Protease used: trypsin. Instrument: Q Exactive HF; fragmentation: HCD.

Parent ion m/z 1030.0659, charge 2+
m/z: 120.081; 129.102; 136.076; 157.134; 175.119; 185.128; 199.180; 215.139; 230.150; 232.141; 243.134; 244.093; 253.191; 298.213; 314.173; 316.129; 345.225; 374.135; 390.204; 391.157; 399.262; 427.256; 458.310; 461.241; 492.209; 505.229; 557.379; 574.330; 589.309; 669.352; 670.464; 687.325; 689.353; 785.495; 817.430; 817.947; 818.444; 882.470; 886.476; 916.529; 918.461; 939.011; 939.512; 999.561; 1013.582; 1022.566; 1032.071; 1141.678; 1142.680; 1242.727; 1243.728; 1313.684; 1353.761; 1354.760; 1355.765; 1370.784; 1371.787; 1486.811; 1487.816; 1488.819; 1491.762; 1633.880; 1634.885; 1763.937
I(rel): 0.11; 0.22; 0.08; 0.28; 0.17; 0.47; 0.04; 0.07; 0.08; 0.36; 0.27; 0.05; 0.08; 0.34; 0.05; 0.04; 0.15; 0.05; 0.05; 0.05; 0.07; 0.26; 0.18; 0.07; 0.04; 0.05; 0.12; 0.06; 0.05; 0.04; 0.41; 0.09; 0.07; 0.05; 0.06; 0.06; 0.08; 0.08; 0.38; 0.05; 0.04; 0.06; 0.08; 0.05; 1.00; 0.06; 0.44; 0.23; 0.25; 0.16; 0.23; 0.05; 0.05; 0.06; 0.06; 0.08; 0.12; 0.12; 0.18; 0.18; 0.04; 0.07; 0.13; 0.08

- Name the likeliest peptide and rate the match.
  ALIEFDQTKPMDIVLIGR 0.99

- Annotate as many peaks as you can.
  120.081: immonium F | 157.134: a2 | 175.119: y1 | 185.128: b2 | 215.139: IE-28 internal | 230.150: TK internal | 232.141: y2 | 243.134: IE internal | 244.093: DQ internal | 298.213: b3 | 345.225: y3 | 390.204: IEF internal | 399.262: a4 | 427.256: b4 | 458.310: y4 | 492.209: FDQT internal | 505.229: IEFD internal | 557.379: y5 | 574.330: b5 | 670.464: y6 | 689.353: b6 | 785.495: y7 | 916.529: y8 | 918.461: b8 | 1013.582: y9 | 1141.678: y10 | 1142.680: y10+i | 1242.727: y11 | 1243.728: y11+i | 1353.761: y12-17 | 1354.760: y12-17+i | 1355.765: y12-17+2i | 1370.784: y12 | 1371.787: y12+i

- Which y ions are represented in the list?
  y1, y2, y3, y4, y5, y6, y7, y8, y9, y10, y11 and y12.